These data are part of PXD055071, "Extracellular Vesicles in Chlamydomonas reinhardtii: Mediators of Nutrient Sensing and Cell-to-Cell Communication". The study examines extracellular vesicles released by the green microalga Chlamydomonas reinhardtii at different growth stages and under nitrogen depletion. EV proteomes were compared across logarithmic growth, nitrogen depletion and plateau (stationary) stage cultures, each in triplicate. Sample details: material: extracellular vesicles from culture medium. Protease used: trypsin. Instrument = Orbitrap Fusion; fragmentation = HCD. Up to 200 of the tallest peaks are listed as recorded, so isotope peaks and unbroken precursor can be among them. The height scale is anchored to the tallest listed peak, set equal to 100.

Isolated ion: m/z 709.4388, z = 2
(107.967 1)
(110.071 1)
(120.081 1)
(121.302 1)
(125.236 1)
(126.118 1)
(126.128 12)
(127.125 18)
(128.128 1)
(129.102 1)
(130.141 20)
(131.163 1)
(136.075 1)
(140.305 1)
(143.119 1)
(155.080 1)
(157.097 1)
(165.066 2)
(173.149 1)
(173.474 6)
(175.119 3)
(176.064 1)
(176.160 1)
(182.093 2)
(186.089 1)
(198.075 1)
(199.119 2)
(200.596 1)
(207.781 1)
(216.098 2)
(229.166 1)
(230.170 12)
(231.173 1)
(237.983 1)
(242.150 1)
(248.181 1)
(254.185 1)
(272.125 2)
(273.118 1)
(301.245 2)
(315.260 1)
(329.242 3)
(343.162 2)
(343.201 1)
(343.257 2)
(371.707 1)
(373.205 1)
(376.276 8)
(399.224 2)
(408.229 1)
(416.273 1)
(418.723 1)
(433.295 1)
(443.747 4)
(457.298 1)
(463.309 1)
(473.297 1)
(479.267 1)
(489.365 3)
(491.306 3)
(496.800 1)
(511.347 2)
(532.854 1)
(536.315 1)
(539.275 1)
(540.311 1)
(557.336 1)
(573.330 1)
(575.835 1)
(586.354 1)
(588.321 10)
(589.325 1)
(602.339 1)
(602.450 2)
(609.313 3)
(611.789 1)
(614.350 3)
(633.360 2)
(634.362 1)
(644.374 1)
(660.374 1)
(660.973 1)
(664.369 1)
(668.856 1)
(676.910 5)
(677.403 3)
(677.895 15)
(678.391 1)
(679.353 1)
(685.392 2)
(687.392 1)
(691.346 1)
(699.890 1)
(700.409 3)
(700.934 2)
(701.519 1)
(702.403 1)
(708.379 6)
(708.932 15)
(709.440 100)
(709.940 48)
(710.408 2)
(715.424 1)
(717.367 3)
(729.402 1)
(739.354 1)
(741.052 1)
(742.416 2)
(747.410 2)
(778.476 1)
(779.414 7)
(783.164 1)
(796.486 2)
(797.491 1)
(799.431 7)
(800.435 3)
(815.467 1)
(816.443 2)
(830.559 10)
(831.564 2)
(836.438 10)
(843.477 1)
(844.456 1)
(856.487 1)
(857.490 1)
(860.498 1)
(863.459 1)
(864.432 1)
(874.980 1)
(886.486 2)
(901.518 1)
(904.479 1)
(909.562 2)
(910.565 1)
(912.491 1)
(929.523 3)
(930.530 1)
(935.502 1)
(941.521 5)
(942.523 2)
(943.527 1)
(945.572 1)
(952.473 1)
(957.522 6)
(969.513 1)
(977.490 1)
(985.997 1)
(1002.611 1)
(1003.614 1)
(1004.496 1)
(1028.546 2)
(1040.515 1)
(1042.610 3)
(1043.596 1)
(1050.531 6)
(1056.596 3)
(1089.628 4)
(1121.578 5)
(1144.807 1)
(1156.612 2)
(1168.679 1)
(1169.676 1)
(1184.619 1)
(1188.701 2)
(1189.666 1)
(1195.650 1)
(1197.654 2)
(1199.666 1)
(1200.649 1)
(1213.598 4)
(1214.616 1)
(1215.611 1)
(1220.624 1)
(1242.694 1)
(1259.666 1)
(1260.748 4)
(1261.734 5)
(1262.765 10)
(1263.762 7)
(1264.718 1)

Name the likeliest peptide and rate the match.
[TMT6plex]-VSGDEVLIK[TMT6plex] (confidence 0.99)

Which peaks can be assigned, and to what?
- 126.118: reporter
- 126.128: reporter
- 127.125: reporter
- 128.128: reporter
- 130.141: reporter
- 230.170: intact tag
- 231.173: intact tag iso1
- 301.245: a1
- 329.242: b1
- 376.276: y1
- 416.273: b2
- 473.297: b3
- 489.365: y2
- 536.315: y8-H2O^2
- 588.321: b4
- 589.325: b4 iso1
- 602.450: y3
- 700.934: prec-NH3^2
- 701.519: y4
- 709.440: prec^2
- 709.940: prec^2 iso1
- 717.367: b5
- 816.443: b6
- 830.559: y5
- 831.564: y5 iso1
- 929.523: b7
- 930.530: b7 iso1
- 1002.611: y7
- 1003.614: y7 iso1
- 1042.610: b8
- 1089.628: y8

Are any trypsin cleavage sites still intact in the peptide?
It has none.

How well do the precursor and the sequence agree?
Referenced to the computed m/z of 709.4370, the error is +2.6 ppm.

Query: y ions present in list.
y1, y2, y3, y4, y5, y7 and y8.

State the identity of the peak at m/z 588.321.
The peak at m/z 588.321 comes from b4, that is, the first 4 residues (VSGD), charge 1+.